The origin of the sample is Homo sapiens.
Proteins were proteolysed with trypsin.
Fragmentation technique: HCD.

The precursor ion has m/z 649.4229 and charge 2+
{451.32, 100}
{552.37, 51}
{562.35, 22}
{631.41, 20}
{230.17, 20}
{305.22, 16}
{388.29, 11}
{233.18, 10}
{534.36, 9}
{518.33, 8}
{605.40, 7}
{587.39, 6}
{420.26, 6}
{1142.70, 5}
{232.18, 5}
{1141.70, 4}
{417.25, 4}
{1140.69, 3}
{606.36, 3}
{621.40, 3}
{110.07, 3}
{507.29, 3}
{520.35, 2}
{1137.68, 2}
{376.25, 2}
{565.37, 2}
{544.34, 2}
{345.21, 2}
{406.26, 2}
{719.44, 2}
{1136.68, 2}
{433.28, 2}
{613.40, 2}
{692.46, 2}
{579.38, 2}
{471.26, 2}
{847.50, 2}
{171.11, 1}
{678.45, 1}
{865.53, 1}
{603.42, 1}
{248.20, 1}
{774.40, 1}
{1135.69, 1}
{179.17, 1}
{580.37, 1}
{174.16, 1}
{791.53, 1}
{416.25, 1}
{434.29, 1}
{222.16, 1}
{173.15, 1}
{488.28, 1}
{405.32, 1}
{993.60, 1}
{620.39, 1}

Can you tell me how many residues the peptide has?
Residues: 7.

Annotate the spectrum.
cleaved tag	305.22
b1	406.26
y1-NH3	434.29
y1	451.32
y3	565.37
b3	620.39
y4	678.45
y5	791.53

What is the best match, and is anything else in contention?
{"[+304.2071]-TTLLGGK[+304.2071]": "confident, 98%"}

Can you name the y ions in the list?
y1, y3, y4 and y5.